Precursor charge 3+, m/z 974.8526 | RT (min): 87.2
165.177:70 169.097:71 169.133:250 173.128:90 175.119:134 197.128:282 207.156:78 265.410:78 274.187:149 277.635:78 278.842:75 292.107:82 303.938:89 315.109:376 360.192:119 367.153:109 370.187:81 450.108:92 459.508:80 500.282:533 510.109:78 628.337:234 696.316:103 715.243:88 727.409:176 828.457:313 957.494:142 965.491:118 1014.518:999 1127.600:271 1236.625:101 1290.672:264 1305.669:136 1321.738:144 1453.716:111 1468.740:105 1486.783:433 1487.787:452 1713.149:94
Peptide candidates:
- FLAGFC[Carbamidomethyl]VGIASLSLPVYLGETVQPEVR (99%)
Modifications: carbamidomethylation on C6; Elemental formula: C135H212N32O38S; Calculated monoisotopic mass: 2921.5361 Da; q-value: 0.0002; Taxon: Drosophila melanogaster; Precursor neutral mass: 2921.536 Da; Order not shown by the fragments: F1-C6, V7-I9, A10-L14, P15-V16, P24-E25
Explained peaks: 1014.52 = y9, 500.28 = y4, 1487.79 = y13 isotope, 1486.78 = y13, 828.46 = y7, 197.13 = internal PV, 1127.60 = y10, 1290.67 = y11, 169.13 = internal PV-CO, 628.34 = y5, 727.41 = y6, 274.19 = y2, 957.49 = y8, 1305.67 = b13-H2O, 175.12 = y1, 360.19 = internal PVY, 965.49 = b9, 696.32 = b6

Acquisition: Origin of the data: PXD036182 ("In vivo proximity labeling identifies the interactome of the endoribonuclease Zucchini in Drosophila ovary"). The sample was prepared from Drosophila melanogaster. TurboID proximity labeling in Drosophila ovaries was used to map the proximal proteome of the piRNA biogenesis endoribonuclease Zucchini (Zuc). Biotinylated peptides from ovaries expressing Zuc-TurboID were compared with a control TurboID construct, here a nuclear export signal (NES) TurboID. Sample details: material: ovary; extract: streptavidin-enriched biotinylated peptides. The proteins underwent trypsin digestion. For these measurements the instrument was Orbitrap Eclipse and fragmentation was done by HCD.